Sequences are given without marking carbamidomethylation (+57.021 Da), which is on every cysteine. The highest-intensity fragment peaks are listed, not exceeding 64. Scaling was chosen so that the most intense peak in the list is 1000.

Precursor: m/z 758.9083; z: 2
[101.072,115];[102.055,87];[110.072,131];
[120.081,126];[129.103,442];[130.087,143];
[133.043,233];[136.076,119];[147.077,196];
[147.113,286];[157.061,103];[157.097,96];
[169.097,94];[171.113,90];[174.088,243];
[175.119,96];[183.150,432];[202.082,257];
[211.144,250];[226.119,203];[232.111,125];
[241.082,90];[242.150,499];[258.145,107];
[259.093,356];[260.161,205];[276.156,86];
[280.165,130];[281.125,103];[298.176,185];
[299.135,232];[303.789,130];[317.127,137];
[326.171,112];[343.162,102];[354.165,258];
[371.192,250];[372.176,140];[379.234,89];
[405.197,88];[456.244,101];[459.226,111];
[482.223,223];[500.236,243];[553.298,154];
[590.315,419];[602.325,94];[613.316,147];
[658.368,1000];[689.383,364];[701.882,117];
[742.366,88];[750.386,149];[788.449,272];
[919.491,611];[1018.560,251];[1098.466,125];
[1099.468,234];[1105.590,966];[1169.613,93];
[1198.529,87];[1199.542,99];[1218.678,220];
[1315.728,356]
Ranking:
1. NSPISVMVVGKEEK (99%)
Calculated monoisotopic mass: 1515.7967 Da | Mass error: +3.5 ppm | Intensity explained: 64% | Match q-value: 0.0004 | Protein: Filamin-A-like (LOC116305872, A0A6P8IWE9) | Location: 2053-2066
Peak labels: {"102.06": "Imm-E", "129.10": "y1-H2O", "130.09": "y1-NH3", "147.11": "y1", "157.10": "internal-VG", "174.09": "a2", "183.15": "internal-PI-CO", "202.08": "b2", "211.14": "internal-PI", "241.08": "internal-EE-H2O", "258.15": "y2-H2O", "259.09": "internal-EE", "276.16": "y2", "280.17": "internal-SPI-H2O", "281.13": "b3-H2O", "298.18": "internal-SPI", "299.14": "b3", "405.20": "y3", "482.22": "b5-NH3", "553.30": "y10++", "590.32": "y5", "658.37": "y12++", "689.38": "y6", "701.88": "y13++", "750.39": "prec-NH3++", "788.45": "y7", "919.49": "y8", "1018.56": "y9", "1105.59": "y10", "1218.68": "y11", "1315.73": "y12"}

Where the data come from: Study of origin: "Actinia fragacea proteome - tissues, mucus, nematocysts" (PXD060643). The sample was sourced from Actinia fragacea. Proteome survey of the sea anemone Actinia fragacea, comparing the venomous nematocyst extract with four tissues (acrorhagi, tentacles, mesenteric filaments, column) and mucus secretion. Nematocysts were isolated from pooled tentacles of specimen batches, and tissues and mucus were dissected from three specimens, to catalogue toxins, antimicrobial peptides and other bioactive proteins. Sample details: extract: SDT buffer protein extract, trypsin digest. The digesting enzyme was trypsin. Instrument: Q Exactive HF (fragmentation by HCD).